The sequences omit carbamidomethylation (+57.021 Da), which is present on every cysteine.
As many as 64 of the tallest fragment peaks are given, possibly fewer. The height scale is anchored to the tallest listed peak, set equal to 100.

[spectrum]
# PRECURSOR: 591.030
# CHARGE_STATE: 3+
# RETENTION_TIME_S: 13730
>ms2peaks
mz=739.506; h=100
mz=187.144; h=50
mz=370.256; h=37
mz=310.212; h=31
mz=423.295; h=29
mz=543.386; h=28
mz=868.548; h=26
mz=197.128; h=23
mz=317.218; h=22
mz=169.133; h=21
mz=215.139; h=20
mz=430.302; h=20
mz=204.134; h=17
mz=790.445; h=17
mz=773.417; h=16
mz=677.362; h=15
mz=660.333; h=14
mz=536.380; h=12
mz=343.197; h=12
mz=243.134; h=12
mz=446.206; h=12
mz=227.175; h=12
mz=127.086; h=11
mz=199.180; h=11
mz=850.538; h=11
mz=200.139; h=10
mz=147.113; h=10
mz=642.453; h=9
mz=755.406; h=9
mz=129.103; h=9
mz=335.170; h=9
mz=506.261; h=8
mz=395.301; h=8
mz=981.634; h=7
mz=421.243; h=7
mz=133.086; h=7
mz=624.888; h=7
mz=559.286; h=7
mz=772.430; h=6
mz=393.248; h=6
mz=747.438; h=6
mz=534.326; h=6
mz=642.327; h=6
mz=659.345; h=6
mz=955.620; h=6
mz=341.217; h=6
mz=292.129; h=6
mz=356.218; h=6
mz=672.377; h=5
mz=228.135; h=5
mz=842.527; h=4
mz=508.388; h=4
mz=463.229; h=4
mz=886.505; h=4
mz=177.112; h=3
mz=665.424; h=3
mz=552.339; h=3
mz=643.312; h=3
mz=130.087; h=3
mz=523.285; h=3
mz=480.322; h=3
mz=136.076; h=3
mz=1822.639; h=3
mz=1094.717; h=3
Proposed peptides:
#1 TLQYK(+43.01)LLEPVLLLGK [98%]
Calculated mass: 1770.0655 Da | Explained intensity: 78% | Organism: Homo sapiens | Observed mass: 1770.068 Da | Stretches of unproven order: T1-L2
Annotation:
129.103	y1-H2O
130.087	y1-NH3
136.076	imm. Y
147.113	y1
187.144	a2
197.128	b2-H2O
199.180	internal-LL-CO
204.134	y2
215.139	b2
227.175	internal-LL
243.134	internal-LE
292.129	internal-QY
310.212	internal-PVL
317.218	y3
335.170	internal-YK(+43.01)
343.197	b3
356.218	internal-LLE
370.256	y7^2+
423.295	internal-PVLL
430.302	y4
463.229	internal-QYK(+43.01)
506.261	b4
536.380	internal-PVLLL
543.386	y5
642.453	y6
659.345	b5-H2O
660.333	b5-NH3
677.362	b5
739.506	y7
772.430	b6-H2O
773.417	b6-NH3
790.445	b6
850.538	y8-H2O
868.548	y8
886.505	b7-NH3
981.634	y9
1094.717	y10

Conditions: The sample was taken from Homo sapiens. Experimental condition: strain: LoVo. The proteins had been digested by trypsin. Fragmentation = HCD.